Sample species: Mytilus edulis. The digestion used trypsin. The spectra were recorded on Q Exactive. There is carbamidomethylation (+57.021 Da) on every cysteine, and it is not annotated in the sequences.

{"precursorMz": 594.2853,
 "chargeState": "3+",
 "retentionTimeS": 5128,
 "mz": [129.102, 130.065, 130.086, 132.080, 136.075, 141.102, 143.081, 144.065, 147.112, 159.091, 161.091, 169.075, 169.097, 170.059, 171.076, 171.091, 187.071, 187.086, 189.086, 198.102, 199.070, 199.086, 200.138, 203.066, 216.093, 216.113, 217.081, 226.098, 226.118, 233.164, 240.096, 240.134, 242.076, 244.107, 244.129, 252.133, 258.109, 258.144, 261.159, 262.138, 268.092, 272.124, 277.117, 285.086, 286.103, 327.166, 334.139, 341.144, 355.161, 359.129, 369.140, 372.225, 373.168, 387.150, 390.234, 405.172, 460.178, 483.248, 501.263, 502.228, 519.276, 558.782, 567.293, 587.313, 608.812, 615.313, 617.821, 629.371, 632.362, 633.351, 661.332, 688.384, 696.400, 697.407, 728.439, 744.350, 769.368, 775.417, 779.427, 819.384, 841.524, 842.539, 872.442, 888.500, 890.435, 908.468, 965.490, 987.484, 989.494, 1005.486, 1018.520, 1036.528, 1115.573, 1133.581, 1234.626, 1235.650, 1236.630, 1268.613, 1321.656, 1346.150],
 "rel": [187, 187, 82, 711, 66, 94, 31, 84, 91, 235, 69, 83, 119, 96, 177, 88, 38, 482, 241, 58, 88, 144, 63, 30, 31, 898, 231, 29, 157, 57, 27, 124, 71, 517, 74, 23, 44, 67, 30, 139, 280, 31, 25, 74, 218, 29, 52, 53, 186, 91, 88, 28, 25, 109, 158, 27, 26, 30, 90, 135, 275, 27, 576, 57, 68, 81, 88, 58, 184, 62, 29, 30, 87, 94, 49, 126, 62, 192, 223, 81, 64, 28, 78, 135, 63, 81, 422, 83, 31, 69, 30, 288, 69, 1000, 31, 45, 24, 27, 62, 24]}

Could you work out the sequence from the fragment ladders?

Precursor neutral mass is 1779.834 Da (m/z 594.2853, charge state 3+).

y series, C-terminal end first, starting from the mass of water plus a proton (19.018):
y1 147.112: +128.094 = K
y2 262.138: +115.026 = D
y3 390.234: +128.096 = K
y4 519.276: +129.042 = E
y5 632.362: +113.086 = L/I
y6 779.427: +147.065 = F
y7 908.468: +129.041 = E
y8 965.490: +57.022 = G
y9 1036.528: +71.038 = A
y10 1133.581: +97.053 = P
y11 1234.626: +101.045 = T
y12 1321.656: +87.030 = S
Step from the final y ion to the whole peptide (MH+): 459.19 = a gap of unknown composition

Take a proton (1.007) as the start and read the b series from the N-terminus:
b2 244.107: +243.100 = a gap that may be D + Q, or E + N, or G + W (this step gives no order)
b4 460.178: +216.071 = a gap that may be D + T, or E + S (this step gives no order)

Reading, N- to C-terminus: (243.100 Da)(216.071 Da)STPAGEFLEKDK (unresolved stretches are given as masses). Leu and Ile weigh the same, so both are written L.

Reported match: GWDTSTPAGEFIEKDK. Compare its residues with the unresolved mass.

The gap of 243.100 is GW, calculated 243.101.
The gap of 216.071 is DT, calculated 216.075.
Total: 1779.832 Da calculated, 1779.834 Da from the precursor.

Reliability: 99%
Fragment annotation: {"129.102": "y1-H2O", "130.086": "y1-NH3", "141.102": "PA-CO internal", "147.112": "y1", "159.091": "W immonium", "161.091": "TS-CO internal", "169.097": "PA internal", "171.076": "TS-H2O internal", "187.071": "GE internal", "189.086": "TS internal", "199.070": "DT-H2O internal", "216.113": "a2", "217.081": "DT internal", "226.098": "b2-H2O", "226.118": "PAG internal", "233.164": "FI-CO internal", "240.096": "AGE-H2O internal", "240.134": "EK-H2O internal", "244.107": "b2", "244.129": "y2-H2O", "258.109": "AGE internal", "258.144": "EK internal", "261.159": "FI internal", "262.138": "y2", "277.117": "EF internal", "327.166": "TPAG internal", "334.139": "GEF internal", "355.161": "PAGE internal", "372.225": "y3-H2O", "373.168": "EKD internal", "390.234": "y3", "405.172": "AGEF internal", "460.178": "b4", "483.248": "y8++", "501.263": "y4-H2O", "502.228": "PAGEF internal", "519.276": "y4", "558.782": "y10-NH3++", "567.293": "y10++", "608.812": "y11-H2O++", "615.313": "PAGEFI internal", "617.821": "y11++", "632.362": "y5", "661.332": "y12++", "769.368": "y14++", "779.427": "y6", "908.468": "y7", "965.490": "y8", "1018.520": "y9-H2O", "1036.528": "y9", "1115.573": "y10-H2O", "1133.581": "y10", "1234.626": "y11", "1321.656": "y12"}